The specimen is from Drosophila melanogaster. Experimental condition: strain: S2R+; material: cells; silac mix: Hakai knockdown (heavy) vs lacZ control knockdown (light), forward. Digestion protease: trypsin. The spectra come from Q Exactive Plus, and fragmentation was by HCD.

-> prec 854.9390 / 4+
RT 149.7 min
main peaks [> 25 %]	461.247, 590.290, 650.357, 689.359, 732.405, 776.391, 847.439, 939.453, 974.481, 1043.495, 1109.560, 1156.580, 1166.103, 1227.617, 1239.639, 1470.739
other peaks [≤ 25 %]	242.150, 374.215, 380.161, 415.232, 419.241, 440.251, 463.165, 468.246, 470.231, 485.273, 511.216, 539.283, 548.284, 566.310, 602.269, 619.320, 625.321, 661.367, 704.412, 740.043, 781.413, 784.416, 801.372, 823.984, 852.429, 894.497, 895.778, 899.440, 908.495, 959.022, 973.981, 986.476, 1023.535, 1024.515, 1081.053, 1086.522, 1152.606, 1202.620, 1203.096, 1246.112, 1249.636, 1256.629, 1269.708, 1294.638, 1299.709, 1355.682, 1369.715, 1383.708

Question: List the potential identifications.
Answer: LPEHALAPPSGGDEETPVHIIGLFYSVQ[Deamidated]SAQR, very high, 99%

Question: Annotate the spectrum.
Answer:
| m/z | ion |
|---|---|
| 374.215 | y3 |
| 415.232 | b8²⁺ |
| 461.247 | y4 |
| 470.231 | y8²⁺ |
| 511.216 | int PPSGGD |
| 548.284 | b5 |
| 590.290 | y5 |
| 619.320 | int PEHALA |
| 661.367 | b6 |
| 689.359 | y6 |
| 704.412 | a7 |
| 732.405 | b7 |
| 740.043 | b22³⁺ |
| 776.391 | y7 |
| 801.372 | b16²⁺ |
| 895.778 | y25³⁺ |
| 899.440 | b18²⁺ |
| 908.495 | y16²⁺ |
| 939.453 | y8 |
| 959.022 | y17²⁺ |
| 1023.535 | y18²⁺ |
| 1024.515 | b20²⁺ |
| 1081.053 | b21²⁺ |
| 1086.522 | y9 |
| 1109.560 | b22²⁺ |
| 1166.103 | b23²⁺ |
| 1239.639 | b24²⁺ |
| 1246.112 | y23²⁺ |
| 1256.629 | y11 |
| 1294.638 | y24²⁺ |
| 1355.682 | b26-H2O²⁺ |
| 1369.715 | y12 |
| 1470.739 | y28²⁺ |

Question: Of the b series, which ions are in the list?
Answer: b5, b6, b7, b8, b16, b18, b20, b21, b22, b23 and b24.